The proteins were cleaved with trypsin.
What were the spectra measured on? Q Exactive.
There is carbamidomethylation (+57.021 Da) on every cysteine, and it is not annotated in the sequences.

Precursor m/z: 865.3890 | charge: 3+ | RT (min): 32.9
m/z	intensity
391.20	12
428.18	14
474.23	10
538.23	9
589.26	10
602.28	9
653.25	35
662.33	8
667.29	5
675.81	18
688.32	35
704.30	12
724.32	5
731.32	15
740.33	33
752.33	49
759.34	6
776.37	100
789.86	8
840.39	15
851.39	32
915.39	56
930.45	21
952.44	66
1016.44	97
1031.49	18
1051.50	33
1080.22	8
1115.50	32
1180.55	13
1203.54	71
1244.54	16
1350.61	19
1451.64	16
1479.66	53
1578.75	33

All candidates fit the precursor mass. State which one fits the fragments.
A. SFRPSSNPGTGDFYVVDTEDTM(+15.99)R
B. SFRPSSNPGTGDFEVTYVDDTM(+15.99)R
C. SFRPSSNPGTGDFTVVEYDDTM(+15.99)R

B, peptide SFRPSSNPGTGDFEVTYVDDTM(+15.99)R.

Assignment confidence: 99%
Peak assignments: 776.37 b(7) | 1016.44 y(8) | 1203.54 b(12) | 952.44 y(8)-64 | 915.39 y(7) | 1479.66 b(14) | 752.33 y(6) | 688.32 y(6)-64 | 653.25 y(5) | 1578.75 b(15) | 1051.50 y(9)-64 | 740.33 b(14)(2+) | 851.39 y(7)-64 | 1115.50 y(9) | 930.45 b(9) | 1350.61 b(13) | 1031.49 b(10) | 675.81 b(13)(2+) | 1244.54 y(10) | 731.32 b(14)-18(2+) | 840.39 b(16)(2+) | 428.18 int PGTGD | 1180.55 y(21)(2+) | 391.20 b(3) | 474.23 y(4)-64 | 589.26 y(5)-64 | 602.28 b(12)(2+) | 538.23 y(4) | 789.86 b(15)(2+) | 662.33 b(6) | 759.34 b(7)-17 | 667.29 b(13)-17(2+)